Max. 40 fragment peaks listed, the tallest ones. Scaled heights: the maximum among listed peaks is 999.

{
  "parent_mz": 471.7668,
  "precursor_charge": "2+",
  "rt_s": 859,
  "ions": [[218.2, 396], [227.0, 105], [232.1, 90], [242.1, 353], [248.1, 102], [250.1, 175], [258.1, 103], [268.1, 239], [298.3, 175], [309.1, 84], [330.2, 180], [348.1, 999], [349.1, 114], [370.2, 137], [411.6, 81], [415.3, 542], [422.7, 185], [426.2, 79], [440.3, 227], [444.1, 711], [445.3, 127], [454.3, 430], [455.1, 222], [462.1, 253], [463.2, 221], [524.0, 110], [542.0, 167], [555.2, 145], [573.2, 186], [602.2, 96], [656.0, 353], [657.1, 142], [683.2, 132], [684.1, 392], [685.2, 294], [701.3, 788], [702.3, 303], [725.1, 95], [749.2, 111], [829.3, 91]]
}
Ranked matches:
1. LKQEPEAK (very high, 99%)
Modifications: none
Molecular formula: C41H71N11O14
Precursor error: +0.9 ppm
Matched intensity: 43%
Cleavages seen: 5 of 7
Source protein: Polyketide synthase PksR (pksR, O31784)
Species: Bacillus subtilis
Observed mass: 941.519 Da
What each peak is:
218.2: y2+ +AK
444.1: y4+ +PE
573.2: y5+ +E
701.3: y6+ +Q
829.3: y7+ +K
415.3: y7++
242.1: b2+ +LK
370.2: b3+ +Q
250.1: b4++ +E
426.2: y4-H2O+
555.2: y5-H2O+
683.2: y6-H2O+
445.3: y4+ isotope
702.3: y6+ isotope

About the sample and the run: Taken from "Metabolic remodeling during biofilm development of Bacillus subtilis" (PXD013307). The sample analysed here came from Bacillus subtilis subsp. subtilis NCIB 3610 = ATCC 6051 = DSM 10. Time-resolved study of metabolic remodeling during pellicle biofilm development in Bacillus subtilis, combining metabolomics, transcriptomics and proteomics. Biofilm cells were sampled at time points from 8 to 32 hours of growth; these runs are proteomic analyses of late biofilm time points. Recorded for this sample: strain: NCIB 3610; material: pellicle biofilm cells; time: 32 h. For digestion, trypsin was used. Note that fragmentation was by HCD. Expect fragment mass errors of up to 0.5 m/z.